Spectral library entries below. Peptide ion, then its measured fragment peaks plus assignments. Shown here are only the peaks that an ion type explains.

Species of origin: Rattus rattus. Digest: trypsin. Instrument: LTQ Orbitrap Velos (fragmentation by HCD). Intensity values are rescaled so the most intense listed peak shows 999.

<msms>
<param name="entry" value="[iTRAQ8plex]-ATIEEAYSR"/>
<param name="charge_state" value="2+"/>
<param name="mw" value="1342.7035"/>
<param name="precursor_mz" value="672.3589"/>
<mzs>102.055 112.087 136.076 158.092 175.119 245.124 262.151 305.208 312.119 330.129 372.170 376.247 408.188 425.214 459.283 477.294 496.251 590.380 625.294 719.421</mzs>
<intensities>193 165 999 394 626 338 155 56 169 148 67 331 117 83 210 161 232 62 102 76</intensities>
<ann>"immonium E" "immonium R-NH3" "immonium Y" "y1-NH3" "y1" "y2-NH3" "y2" "whole tag" "internal EEA-H2O" "internal EEA" "internal IEE" "b1" "y3-NH3" "y3" "b2-H2O" "b2" "y4" "b3" "y5" "b4"</ann>
</msms>
Confidence in the match: very strong

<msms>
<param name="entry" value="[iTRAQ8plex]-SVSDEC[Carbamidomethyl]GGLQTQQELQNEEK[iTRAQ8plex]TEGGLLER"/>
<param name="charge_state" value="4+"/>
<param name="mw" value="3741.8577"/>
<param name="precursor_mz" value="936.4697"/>
<mzs>101.071 102.055 133.043 175.119 212.103 230.114 240.098 242.150 258.109 275.081 304.162 305.209 340.162 358.173 392.242 417.245 473.300 491.310 560.334 578.343 587.351 644.373 653.884 693.369 718.406 773.416 782.928 822.411 839.949 874.463 895.471 903.983 960.519 982.442 1025.042 1039.463 1080.561 1089.070 1096.486 1144.592 1181.575 1203.624 1209.570</mzs>
<intensities>200 84 120 264 185 209 143 135 130 144 104 102 89 94 329 121 151 469 79 217 93 553 153 608 120 161 97 483 245 384 181 149 282 193 227 164 146 127 999 131 105 134 292</intensities>
<ann>"immonium Q" "immonium E" "immonium C(cam)" "y1" "internal QT-H2O" "internal QT" "internal QE-H2O" "internal LQ" "internal QE" "internal C[Carbamidomethyl]GG" "y2" "whole tag" "internal QTQ-H2O" "internal QTQ" "b1" "y3" "b2-H2O" "b2" "b3-H2O" "b3" "y5" "y6" "y9^2" "b4" "y10^2" "y7" "y11^2" "b5" "y12^2" "y8" "y13-NH3^2" "y13^2" "y14^2" "b6" "y15^2" "b7" "y16-NH3^2" "y16^2" "b8" "y17-NH3^2" "a9" "y18^2" "b9"</ann>
</msms>
Confidence in the match: very strong

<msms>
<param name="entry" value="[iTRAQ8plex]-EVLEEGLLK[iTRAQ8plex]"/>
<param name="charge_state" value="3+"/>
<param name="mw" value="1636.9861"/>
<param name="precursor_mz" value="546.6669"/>
<mzs>102.055 169.060 187.071 231.097 241.082 243.134 259.092 282.702 298.103 305.209 316.115 406.257 434.252 451.315 505.325 515.308 533.320 564.399 618.410 628.392 646.405 677.485 734.505 747.452 757.437 775.447 876.495 904.490 961.511 1074.588</mzs>
<intensities>216 24 39 16 115 58 64 25 33 67 29 67 999 630 155 39 788 279 65 21 385 19 37 44 15 278 17 84 209 16</intensities>
<ann>"immonium E" "internal EG-H2O" "internal EG" "internal EE-CO" "internal EE-H2O" "internal LE" "internal EE" "y2^2" "internal EEG-H2O" "whole tag" "internal EEG" "a1" "b1" "y1" "a2" "b2-H2O" "b2" "y2" "a3" "b3-H2O" "b3" "y3" "y4" "a4" "b4-H2O" "b4" "a5" "b5" "b6" "b7"</ann>
</msms>
Confidence in the match: very strong

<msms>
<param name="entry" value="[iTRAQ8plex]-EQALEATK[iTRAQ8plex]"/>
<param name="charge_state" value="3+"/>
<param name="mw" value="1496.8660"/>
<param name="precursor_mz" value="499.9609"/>
<mzs>101.071 102.055 173.092 215.138 243.134 276.685 305.209 406.257 434.252 451.316 534.312 544.299 552.363 562.309 605.347 623.400 633.348 718.436 734.433 746.433 752.441 875.471</mzs>
<intensities>115 193 49 66 97 36 98 79 999 310 100 40 152 894 162 103 799 37 40 126 50 71</intensities>
<ann>"immonium Q" "immonium E" "internal AT" "internal LE-CO" "internal LE" "y2^2" "whole tag" "a1" "b1" "y1" "a2" "b2-H2O" "y2" "b2" "a3" "y3" "b3" "a4" "y4-H2O" "b4" "y4" "b5"</ann>
</msms>
Confidence in the match: very strong

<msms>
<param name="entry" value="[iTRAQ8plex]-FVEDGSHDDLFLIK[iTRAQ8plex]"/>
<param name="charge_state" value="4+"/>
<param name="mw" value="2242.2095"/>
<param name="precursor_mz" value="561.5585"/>
<mzs>110.071 199.181 227.176 282.703 305.210 451.315 538.766 539.267 551.344 564.398 596.280 644.787 653.795 677.482 680.383 701.333 710.336 710.838 774.872 783.870 795.418 840.412 939.472</mzs>
<intensities>35 48 21 93 54 703 33 34 30 367 94 46 999 37 27 33 725 729 15 478 51 301 40</intensities>
<ann>"immonium H" "internal LI-CO" "internal LI" "y2^2" "whole tag" "y1" "b7^2" "b7^2 iso1" "b2" "y2" "b8^2" "b9-H2O^2" "b9^2" "y3" "b3" "b10-H2O^2" "b10^2" "b10^2 iso1" "b11-H2O^2" "b11^2" "b4" "b12^2" "b6"</ann>
</msms>
Confidence in the match: very strong